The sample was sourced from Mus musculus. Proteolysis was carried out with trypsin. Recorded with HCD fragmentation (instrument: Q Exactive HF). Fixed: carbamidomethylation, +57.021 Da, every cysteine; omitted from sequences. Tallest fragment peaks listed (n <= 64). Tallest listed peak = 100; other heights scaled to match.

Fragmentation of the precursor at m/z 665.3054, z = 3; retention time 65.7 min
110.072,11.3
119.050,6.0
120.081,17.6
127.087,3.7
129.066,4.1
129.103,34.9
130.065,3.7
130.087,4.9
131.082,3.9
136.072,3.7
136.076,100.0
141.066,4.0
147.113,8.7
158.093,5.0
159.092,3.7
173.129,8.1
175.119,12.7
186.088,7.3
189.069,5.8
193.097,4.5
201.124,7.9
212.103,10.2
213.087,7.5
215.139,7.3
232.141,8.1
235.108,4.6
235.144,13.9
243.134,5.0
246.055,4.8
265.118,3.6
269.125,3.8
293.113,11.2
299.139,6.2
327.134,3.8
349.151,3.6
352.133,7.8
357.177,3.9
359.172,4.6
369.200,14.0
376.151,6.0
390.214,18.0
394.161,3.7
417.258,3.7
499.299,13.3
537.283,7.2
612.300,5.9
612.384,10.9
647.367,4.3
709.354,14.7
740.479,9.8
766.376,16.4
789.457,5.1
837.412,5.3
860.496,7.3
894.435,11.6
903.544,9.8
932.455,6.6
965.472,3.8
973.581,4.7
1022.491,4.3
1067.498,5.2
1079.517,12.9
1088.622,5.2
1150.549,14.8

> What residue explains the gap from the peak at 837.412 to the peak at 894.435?
Here the gap is 57.023, a match for glycine (G) with its residue mass of 57.021.

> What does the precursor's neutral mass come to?
Neutral mass = 3 × (m/z − 1.00728) = 1992.894 Da.

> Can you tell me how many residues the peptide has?
It contains 20 residues.

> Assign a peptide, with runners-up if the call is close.
MGYYETVAGGAGAGPGWHGR (confidence 99%)

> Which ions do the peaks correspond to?
110.07 imm H | 129.07 AG internal | 136.08 imm Y | 158.09 y1-17 | 159.09 imm W | 173.13 TV-28 internal | 175.12 y1 | 186.09 AGG internal | 189.07 b2 | 201.12 TV internal | 212.10 GPG internal | 232.14 y2 | 265.12 YE-28 internal | 293.11 YE internal | 299.14 YY-28 internal | 327.13 YY internal | 352.13 b3 | 369.20 y3 | 376.15 YET-18 internal | 394.16 YET internal | 612.30 y5 | 709.35 y6 | 766.38 y7 | 837.41 y8 | 894.44 y9 | 965.47 y10 | 1022.49 y11 | 1079.52 y12 | 1150.55 y13

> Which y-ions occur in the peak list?
y1, y2, y3, y5, y6, y7, y8, y9, y10, y11, y12 and y13.

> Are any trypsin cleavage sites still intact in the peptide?
Missed cleavages: none.

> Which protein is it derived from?
5-oxoprolinase (Oplah, Q8K010), residues 1114 to 1133.